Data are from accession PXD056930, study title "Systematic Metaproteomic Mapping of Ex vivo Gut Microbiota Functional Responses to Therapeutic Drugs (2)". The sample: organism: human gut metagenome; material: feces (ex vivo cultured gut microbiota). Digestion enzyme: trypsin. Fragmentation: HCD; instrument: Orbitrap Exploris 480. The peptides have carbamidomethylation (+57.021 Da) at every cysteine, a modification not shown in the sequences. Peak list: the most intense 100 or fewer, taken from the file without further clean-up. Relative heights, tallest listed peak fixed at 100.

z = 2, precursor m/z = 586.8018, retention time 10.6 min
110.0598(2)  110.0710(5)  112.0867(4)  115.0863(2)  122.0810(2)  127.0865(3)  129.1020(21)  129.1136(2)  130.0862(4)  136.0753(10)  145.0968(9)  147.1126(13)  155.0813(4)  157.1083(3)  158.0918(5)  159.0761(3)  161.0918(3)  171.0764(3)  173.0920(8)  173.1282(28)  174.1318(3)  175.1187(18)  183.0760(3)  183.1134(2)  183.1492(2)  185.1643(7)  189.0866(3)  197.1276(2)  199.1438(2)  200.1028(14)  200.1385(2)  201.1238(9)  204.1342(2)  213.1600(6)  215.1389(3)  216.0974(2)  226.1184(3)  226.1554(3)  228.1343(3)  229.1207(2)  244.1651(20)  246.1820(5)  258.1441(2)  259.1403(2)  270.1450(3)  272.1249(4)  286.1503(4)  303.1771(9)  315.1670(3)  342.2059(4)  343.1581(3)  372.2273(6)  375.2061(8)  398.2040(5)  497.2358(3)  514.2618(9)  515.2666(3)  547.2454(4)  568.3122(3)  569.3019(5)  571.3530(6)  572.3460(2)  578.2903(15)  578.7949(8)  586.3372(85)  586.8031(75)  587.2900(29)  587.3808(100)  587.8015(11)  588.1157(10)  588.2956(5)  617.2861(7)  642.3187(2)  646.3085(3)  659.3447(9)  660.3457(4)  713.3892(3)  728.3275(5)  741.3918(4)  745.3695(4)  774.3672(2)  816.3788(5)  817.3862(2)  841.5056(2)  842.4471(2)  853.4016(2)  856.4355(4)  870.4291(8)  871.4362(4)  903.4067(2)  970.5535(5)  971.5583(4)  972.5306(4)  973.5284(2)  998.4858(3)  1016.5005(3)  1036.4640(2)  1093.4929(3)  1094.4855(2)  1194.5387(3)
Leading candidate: RLEDAGVEQR, 99%
Mods: none; Error: -4.7 ppm; Intensity explained: 27%; Bonds covered: 8 of 9; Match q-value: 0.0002; Order taken from the database: A5-G6
Ion assignments:
immonium R-NH3: 112.09
a1: 129.11
y1-H2O: 157.11
y1-NH3: 158.09
y1: 175.12
AGV internal: 228.13
y2-NH3: 286.15
y2: 303.18
DAGV internal: 343.16
b4-NH3: 497.24
b4: 514.26
b4 isotope: 515.27
prec-NH3²⁺: 578.29
prec-NH3²⁺ isotope: 578.79
prec²⁺: 586.80
b6: 642.32
y6: 659.34
y6 isotope: 660.35
a7: 713.39
b7: 741.39
y7: 774.37
b8-NH3: 853.40
b8: 870.43
b8 isotope: 871.44
y8: 903.41
b9: 998.49
y9: 1016.50